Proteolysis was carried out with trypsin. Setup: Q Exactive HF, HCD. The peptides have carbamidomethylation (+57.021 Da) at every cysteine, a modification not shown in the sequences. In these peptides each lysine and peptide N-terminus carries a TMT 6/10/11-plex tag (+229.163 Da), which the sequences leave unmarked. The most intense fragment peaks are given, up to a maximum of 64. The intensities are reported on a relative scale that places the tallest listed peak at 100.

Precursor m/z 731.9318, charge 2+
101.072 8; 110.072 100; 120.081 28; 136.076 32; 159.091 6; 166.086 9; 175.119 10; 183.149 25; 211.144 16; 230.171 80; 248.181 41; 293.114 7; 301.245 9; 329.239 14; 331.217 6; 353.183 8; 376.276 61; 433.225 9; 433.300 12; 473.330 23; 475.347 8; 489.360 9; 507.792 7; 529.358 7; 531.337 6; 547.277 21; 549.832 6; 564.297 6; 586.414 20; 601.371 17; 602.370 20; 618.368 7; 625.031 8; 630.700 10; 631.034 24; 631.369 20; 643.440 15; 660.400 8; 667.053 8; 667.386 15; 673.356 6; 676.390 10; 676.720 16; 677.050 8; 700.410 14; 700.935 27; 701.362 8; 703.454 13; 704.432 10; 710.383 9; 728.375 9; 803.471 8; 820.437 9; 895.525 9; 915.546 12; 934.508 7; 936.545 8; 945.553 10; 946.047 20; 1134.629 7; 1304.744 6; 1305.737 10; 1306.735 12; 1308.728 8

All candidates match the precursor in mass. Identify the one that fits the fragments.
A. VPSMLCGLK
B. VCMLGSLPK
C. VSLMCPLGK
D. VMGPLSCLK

(C)

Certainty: firm, 99%
Fragment ions:
| m/z | ion |
|---|---|
| 376.276 | y1 |
| 433.300 | y2 |
| 643.440 | y4 |
| 803.471 | y5 |
| 934.508 | y6 |
| 1134.629 | y8 |
| 329.239 | b1 |
| 529.358 | b3 |
| 660.400 | b4 |
| 820.437 | b5 |
| 301.245 | a1 |
| 230.171 | cleaved tag |